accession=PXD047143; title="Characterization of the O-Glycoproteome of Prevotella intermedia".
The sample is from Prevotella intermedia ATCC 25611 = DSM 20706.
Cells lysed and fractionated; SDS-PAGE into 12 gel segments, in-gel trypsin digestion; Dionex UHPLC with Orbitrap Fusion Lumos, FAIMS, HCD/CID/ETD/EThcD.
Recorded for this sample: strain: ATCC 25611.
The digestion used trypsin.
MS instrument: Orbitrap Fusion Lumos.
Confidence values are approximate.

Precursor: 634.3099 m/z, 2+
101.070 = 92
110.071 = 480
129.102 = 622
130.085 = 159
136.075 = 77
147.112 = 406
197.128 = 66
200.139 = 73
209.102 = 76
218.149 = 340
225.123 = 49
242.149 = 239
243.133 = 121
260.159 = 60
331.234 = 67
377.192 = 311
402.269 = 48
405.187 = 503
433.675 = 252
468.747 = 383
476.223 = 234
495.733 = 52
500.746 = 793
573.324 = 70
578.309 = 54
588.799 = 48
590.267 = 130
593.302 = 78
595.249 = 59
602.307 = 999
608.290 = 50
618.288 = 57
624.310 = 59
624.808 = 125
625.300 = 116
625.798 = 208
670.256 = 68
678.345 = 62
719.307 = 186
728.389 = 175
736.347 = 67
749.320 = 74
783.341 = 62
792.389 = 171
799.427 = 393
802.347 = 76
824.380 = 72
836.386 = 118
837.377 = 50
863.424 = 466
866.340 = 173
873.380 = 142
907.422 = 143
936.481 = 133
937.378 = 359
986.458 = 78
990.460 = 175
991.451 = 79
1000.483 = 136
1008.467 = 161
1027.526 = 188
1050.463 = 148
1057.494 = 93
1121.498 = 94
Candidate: AD(-h2o)VHANEM(ox)ALAK
Confidence: 0.85
Next best: nothing close
Molecular formula: C53H86N16O18S
Error: +2.0 ppm
Share of listed intensity explained: 78%
Bonds covered: 9 of 11
Peak annotations:
* 110.071 = Imm-H
* 129.102 = y1-H2O
* 130.085 = y1-NH3
* 147.112 = y1
* 200.139 = y2-H2O
* 209.102 = internal-HA
* 218.149 = y2
* 331.234 = y3
* 377.192 = a4
* 402.269 = y4
* 405.187 = b4
* 433.675 = b8++
* 468.747 = y9-CH4SO++
* 476.223 = b5
* 500.746 = y9++
* 590.267 = b6
* 602.307 = p-CH4SO++
* 625.300 = p-H2O++
* 625.798 = p-NH3++
* 678.345 = y6
* 719.307 = b7
* 728.389 = y7-CH4SO
* 792.389 = y7
* 799.427 = y8-CH4SO
* 802.347 = b8-CH4SO
* 863.424 = y8
* 866.340 = b8
* 873.380 = b9-CH4SO
* 936.481 = y9-CH4SO
* 937.378 = b9
* 986.458 = b10-CH4SO
* 1000.483 = y9
* 1050.463 = b10
* 1057.494 = b11-CH4SO
* 1121.498 = b11